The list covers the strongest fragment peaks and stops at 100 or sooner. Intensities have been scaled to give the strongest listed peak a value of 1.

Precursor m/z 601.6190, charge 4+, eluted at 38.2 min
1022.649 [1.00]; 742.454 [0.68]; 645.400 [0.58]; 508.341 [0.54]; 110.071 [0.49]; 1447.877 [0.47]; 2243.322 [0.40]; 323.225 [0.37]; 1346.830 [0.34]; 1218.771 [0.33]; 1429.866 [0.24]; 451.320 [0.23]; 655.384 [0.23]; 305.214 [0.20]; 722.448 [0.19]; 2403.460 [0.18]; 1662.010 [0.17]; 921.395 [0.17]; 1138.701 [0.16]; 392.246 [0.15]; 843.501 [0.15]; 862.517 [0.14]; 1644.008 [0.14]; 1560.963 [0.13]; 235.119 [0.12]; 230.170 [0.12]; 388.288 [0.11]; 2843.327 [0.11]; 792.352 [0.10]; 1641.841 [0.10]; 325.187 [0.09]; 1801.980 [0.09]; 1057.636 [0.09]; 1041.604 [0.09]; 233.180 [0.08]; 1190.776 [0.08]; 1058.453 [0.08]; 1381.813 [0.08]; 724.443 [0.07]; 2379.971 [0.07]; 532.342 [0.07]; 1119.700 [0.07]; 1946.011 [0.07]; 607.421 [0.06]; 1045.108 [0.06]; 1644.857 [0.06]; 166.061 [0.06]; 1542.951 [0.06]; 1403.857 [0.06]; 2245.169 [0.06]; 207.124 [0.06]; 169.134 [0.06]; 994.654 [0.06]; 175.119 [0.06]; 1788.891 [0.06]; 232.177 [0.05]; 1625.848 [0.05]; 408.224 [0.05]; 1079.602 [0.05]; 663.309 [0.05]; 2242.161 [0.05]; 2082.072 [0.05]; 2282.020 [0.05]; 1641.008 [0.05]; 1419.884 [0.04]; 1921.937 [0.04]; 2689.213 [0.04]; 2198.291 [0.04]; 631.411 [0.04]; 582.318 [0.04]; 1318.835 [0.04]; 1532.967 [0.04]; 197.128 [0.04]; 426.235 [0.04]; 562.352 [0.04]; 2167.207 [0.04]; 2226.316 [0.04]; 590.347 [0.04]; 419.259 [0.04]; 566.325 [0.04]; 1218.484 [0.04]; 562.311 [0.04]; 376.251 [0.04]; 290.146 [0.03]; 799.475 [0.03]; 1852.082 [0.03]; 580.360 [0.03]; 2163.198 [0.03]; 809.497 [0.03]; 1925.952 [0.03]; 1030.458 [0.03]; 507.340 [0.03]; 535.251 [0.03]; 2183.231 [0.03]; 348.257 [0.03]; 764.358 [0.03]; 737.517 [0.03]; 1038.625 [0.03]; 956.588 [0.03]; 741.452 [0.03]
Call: (+304.21)-SPTK(+304.21)PVQTITPHGK(+304.21), secure, 99%
Modified residues: a TMTpro tag on the N-terminus, a TMTpro tag on K4 and a TMTpro tag on K14
Cleavages seen: 12 of 13
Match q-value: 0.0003
Neutral mass: 2402.447 Da
Order not fixed by the main ion series: P2-T3
Explained peaks: imm(H) (110.07), int PV-CO (169.13), int PV (197.13), int PH-CO (207.12), int PH (235.12), cleaved tag (305.21), int PVQ (325.19), b(1) (392.25), int PVQT (426.24), y(1) (451.32), y(2) (508.34), a(3) (562.35), b(3) (590.35), int PTK(+304.21) (631.41), y(3) (645.40), b(8)^2+ (724.44), y(4) (742.45), y(5) (843.50), y(6) (956.59), a(4) (994.65), b(4) (1022.65), y(7) (1057.64), b(5) (1119.70), a(6) (1190.78), b(6) (1218.77), a(7) (1318.84), b(7) (1346.83), y(10) (1381.81), a(8) (1419.88), b(8)-H2O (1429.87), b(8) (1447.88), a(9) (1532.97), b(9)-H2O (1542.95), b(9) (1560.96), b(10)-H2O (1644.01), b(10) (1662.01), p (2403.46)

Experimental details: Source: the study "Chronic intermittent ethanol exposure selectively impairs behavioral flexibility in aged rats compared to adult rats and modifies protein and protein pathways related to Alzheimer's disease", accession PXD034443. Origin (species): Rattus norvegicus. Sample details: material: hippocampus; time: aged (70 weeks old at start); tmt mix: ethanol gavage and water gavage rats; fraction: 18. The proteins were cleaved with trypsin. Measurements were performed with Q Exactive HF as the instrument.